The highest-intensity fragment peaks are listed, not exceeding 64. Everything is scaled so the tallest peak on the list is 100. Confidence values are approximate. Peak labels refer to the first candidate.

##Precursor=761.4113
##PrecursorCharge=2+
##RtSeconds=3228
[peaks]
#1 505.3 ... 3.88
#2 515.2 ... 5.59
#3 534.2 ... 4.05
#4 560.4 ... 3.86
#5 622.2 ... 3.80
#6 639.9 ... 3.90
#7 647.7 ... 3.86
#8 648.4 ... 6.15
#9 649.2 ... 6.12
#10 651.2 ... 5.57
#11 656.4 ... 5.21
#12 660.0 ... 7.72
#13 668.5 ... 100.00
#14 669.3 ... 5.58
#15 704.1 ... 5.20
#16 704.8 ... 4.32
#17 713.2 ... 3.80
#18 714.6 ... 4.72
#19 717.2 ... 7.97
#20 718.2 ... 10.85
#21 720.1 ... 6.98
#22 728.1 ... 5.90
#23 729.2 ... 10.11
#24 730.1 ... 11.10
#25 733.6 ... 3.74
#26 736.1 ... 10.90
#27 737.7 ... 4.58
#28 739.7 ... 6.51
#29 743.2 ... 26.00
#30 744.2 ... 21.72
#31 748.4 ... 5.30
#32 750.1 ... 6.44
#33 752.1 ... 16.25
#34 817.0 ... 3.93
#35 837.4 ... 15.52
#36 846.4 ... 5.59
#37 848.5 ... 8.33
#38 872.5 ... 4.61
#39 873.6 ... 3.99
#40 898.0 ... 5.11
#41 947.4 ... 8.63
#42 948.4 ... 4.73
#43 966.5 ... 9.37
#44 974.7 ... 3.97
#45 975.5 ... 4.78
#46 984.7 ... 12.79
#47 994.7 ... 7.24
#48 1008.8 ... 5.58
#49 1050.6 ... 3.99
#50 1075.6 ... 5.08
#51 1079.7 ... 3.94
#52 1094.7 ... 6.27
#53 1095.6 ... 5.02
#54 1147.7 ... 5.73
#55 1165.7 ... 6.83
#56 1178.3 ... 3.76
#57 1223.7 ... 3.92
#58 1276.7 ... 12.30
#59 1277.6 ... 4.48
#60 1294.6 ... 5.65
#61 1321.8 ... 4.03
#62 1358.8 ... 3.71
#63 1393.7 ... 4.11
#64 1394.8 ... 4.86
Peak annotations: 1094.7 y9, 1165.7 y10, 1393.7 y12, 515.2 b5, 984.7 b9, 1276.7 b11, 966.5 b9-H2O, 1358.8 b12-NH3, 1095.6 y9 iso1, 1277.6 b11 iso1
Proposed peptide: KLDASQDLLYEVK, 90%
Modified residues: none | Chemical formula: C68H112N16O23 | Theoretical neutral mass: 1520.8086 Da | Cleavages seen: 6 of 12 | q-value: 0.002

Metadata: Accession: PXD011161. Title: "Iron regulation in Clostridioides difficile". This sample is of Clostridioides difficile 050-P50-2011 origin. Conditions of this sample: material: cells (cytoplasmic proteome); genotype: wild type; treatment: high iron; dose: 15 µM iron; time: exponential growth phase; medium: Clostridium difficile minimal medium (CDMM). The proteins underwent trypsin digestion. Which instrument and fragmentation? LTQ Orbitrap Elite and CID. Fragment m/z values are accurate only to about 0.5.